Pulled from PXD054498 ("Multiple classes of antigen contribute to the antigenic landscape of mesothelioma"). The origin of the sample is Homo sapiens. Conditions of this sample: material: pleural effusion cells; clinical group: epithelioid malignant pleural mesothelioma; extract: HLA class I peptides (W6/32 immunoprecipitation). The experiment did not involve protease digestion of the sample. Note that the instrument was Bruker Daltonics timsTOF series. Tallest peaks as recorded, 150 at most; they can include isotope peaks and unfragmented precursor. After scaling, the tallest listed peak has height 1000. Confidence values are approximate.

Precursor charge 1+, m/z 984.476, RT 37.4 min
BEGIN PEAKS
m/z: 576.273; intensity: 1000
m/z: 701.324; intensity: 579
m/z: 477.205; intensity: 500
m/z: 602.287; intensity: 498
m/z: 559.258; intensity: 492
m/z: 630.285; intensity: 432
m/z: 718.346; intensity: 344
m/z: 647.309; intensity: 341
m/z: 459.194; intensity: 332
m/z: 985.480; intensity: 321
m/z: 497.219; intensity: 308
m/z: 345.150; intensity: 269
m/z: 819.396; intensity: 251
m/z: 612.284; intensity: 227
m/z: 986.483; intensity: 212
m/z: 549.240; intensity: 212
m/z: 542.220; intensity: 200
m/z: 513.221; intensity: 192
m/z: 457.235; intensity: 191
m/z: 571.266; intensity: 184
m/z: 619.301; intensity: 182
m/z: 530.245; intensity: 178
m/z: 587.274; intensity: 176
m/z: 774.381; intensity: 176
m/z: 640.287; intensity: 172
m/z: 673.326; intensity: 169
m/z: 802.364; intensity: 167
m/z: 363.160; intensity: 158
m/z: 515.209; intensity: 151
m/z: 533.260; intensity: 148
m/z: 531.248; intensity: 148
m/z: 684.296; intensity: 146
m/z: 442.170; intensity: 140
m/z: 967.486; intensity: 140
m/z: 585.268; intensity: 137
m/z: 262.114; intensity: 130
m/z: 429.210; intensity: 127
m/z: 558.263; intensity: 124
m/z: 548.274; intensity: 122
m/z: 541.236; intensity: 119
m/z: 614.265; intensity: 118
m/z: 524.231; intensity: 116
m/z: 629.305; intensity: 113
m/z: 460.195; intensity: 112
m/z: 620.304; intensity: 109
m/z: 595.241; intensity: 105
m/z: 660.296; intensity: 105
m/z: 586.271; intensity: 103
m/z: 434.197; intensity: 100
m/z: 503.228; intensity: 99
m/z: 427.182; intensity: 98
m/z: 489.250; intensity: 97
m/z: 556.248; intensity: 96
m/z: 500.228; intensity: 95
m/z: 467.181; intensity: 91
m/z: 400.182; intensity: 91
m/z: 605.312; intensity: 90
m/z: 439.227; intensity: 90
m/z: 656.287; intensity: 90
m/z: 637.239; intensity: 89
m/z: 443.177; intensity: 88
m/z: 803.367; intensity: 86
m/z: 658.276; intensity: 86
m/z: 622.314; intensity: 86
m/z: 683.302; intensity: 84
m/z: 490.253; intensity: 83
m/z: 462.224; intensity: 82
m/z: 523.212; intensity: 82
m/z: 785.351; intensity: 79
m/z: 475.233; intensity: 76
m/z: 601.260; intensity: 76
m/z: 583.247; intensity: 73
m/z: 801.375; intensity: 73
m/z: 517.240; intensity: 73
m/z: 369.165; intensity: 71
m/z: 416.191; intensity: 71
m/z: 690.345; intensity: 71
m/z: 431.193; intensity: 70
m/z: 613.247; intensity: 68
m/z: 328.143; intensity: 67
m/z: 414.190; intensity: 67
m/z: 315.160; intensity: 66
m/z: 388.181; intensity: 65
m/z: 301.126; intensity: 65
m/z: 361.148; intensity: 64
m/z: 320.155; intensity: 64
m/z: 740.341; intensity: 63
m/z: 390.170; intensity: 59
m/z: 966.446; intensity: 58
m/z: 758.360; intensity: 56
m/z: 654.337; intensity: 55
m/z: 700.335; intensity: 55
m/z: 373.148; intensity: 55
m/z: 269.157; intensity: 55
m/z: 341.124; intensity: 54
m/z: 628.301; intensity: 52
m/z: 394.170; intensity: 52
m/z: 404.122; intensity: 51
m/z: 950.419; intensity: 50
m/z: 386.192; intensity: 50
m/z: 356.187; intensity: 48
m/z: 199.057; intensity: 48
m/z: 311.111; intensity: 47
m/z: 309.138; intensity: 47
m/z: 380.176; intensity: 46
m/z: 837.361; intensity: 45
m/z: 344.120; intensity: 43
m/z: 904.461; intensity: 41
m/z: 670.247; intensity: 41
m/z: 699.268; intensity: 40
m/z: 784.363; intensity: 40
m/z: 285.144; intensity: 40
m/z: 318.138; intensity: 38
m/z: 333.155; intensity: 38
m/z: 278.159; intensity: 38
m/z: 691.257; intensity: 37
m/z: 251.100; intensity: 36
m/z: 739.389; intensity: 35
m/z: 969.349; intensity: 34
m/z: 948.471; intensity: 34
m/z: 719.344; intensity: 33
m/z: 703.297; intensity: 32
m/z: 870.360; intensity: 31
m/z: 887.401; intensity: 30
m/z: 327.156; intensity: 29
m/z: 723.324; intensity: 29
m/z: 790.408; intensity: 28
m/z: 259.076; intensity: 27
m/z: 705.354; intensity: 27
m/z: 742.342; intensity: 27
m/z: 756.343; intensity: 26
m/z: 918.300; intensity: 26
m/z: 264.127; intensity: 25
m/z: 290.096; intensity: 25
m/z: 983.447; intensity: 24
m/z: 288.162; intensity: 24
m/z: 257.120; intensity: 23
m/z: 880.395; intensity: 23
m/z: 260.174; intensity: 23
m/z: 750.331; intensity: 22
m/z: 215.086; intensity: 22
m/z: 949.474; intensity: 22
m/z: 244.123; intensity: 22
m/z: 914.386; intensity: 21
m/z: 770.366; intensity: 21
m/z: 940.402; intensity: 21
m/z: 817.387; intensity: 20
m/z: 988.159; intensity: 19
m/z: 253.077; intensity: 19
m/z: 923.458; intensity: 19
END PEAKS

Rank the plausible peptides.
NFTNVAATF [99%]

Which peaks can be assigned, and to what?
622.314 y6+
262.114 b2+
363.160 b3+
477.205 b4+
576.273 b5+
647.309 b6+
718.346 b7+
819.396 b8+
320.155 y3-H2O+
705.354 y7-H2O+
459.194 b4-H2O+
558.263 b5-H2O+
629.305 b6-H2O+
630.285 b6-NH3+
700.335 b7-H2O+
701.324 b7-NH3+
801.375 b8-H2O+
802.364 b8-NH3+
548.274 a5+
690.345 a7+
244.123 internal AAT
315.160 internal TNV
356.187 internal NVAA
462.224 internal FTNV
460.195 b4-H2O+ isotope
719.344 b7+ isotope
803.367 b8-NH3+ isotope